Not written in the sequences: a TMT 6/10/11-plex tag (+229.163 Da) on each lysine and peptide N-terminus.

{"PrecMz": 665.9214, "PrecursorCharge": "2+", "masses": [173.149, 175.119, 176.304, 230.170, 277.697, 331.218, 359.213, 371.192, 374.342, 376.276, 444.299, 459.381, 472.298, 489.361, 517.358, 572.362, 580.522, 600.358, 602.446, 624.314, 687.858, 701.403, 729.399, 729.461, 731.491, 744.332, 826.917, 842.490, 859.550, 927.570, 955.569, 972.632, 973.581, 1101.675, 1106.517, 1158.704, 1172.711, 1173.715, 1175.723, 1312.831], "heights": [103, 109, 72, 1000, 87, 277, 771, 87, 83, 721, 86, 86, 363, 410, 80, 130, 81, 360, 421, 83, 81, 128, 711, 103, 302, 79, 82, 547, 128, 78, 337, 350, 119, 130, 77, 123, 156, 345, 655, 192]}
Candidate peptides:
#1 ELQELLK - 0.90
#2 EIQELLK - 0.10
Mass alone cannot separate the I and L versions.
PTMs: only the fixed ones; Theoretical neutral mass: 1329.8273 Da; Order taken from the database: none
Fragment matches, taking the likeliest candidate: 230.17 is cleaved tag; 359.21 is b1; 376.28 is y1; 729.40 is b4; 842.49 is b5; 602.45 is y3; 489.36 is y2; 472.30 is b2; 600.36 is b3; 972.63 is y6; 955.57 is b6; 731.49 is y4; 331.22 is a1; 572.36 is a3; 701.40 is a4; 859.55 is y5; 371.19 is LQE internal; 444.30 is a2; 927.57 is a6

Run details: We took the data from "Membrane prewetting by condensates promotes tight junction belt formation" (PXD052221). The origin of the sample is Canis lupus familiaris. Time-resolved APEX2 proximity proteomics of ZO-1 in MDCK-II cells after a calcium switch, to follow how tight junction composition changes during belt assembly. Samples are compared with the calcium-depleted state (time zero) using TMT10plex labelling. The sample: strain: MDCK-II. Digestion was done with trypsin. The instrument in this experiment was Orbitrap Fusion Lumos.